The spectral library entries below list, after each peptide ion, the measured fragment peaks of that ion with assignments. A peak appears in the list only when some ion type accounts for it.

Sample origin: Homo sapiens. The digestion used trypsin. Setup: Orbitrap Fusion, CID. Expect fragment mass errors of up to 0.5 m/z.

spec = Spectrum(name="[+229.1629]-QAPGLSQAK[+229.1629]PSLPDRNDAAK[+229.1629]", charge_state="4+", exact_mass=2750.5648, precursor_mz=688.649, peaks=[
    (358.24, 17, "b1"),
    (376.27, 10, "y1"),
    (429.28, 21, "b2"),
    (447.37, 11, "y2"),
    (452.43, 53, "y6^2"),
    (518.38, 57, "y3"),
    (519.38, 14, "y3 isotope"),
    (614.73, 13, "y13^3 or y9^2"),
    (669.35, 27, "b15^3"),
    (670.65, 76, "b9^2"),
    (706.90, 34, "y11^2"),
    (743.08, 9, "y17^3"),
    (745.66, 100, "b17^3"),
    (775.49, 76, "y18^3"),
    (799.17, 56, "y19^3"),
    (818.80, 13, "b12^2"),
    (921.40, 9, "y13^2"),
    (925.29, 37, "b14^2")
])
Probability correct: 99%